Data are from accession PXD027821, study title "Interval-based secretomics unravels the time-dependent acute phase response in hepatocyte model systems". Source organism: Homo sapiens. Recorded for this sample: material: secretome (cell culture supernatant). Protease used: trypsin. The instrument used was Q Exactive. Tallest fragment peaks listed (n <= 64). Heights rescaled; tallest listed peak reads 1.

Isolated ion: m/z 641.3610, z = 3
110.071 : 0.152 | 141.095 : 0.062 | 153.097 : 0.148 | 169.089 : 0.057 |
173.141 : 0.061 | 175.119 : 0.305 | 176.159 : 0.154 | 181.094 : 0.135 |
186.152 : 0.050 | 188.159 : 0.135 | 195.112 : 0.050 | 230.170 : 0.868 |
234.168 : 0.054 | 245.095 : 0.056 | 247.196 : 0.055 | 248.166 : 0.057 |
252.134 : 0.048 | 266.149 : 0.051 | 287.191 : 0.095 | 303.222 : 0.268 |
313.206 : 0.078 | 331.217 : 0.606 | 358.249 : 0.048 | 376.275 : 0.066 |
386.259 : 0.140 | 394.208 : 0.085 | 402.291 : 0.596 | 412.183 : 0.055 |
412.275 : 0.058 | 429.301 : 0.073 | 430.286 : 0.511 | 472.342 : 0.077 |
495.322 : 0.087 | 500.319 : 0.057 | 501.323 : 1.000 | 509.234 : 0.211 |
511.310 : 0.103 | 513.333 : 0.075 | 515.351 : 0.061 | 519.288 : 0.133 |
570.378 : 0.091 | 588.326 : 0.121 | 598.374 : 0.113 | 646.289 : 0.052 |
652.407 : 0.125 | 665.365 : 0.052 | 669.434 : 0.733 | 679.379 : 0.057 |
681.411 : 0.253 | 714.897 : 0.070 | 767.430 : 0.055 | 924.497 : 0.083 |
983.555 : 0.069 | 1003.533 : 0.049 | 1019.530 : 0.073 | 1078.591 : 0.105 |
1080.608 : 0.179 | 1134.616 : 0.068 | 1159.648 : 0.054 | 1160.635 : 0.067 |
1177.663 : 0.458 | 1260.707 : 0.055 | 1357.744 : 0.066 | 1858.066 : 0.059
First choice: [TMT6plex]-TVAPM[Oxidation]PPAQDHK[TMT6plex]R
Match confidence: 99%
Not ruled out: -
Modifications: a TMT 6/10/11-plex tag on the N-terminus, oxidation on M5 and a TMT 6/10/11-plex tag on K12
Calculated monoisotopic mass: 1921.0609 Da
Explained intensity: 73%
Cleavages seen: 9 of 12
Species: Homo sapiens
Annotation: 110.071 -> imm H; 175.119 -> y1+; 195.112 -> internal PP; 230.170 -> cleaved tag; 245.095 -> internal PM[Oxidation]; 266.149 -> internal PPA; 303.222 -> a1+; 331.217 -> b1+; 394.208 -> internal PPAQ; 402.291 -> a2+; 412.183 -> internal PAQD; 412.275 -> b2-H2O+; 430.286 -> b2+; 495.322 -> internal HK[TMT6plex]; 501.323 -> b3+; 509.234 -> internal PPAQD; 515.351 -> y2-NH3+; 570.378 -> a4+; 598.374 -> b4+; 646.289 -> internal PPAQDH; 652.407 -> y3-NH3+; 669.434 -> y3+; 681.411 -> b5-CH4SO+; 767.430 -> y4-NH3+; 983.555 -> y6+; 1080.608 -> y7+; 1159.648 -> y8-H2O+; 1160.635 -> y8-NH3+; 1177.663 -> y8+; 1260.707 -> y9-CH4SO+; 1357.744 -> y10-CH4SO+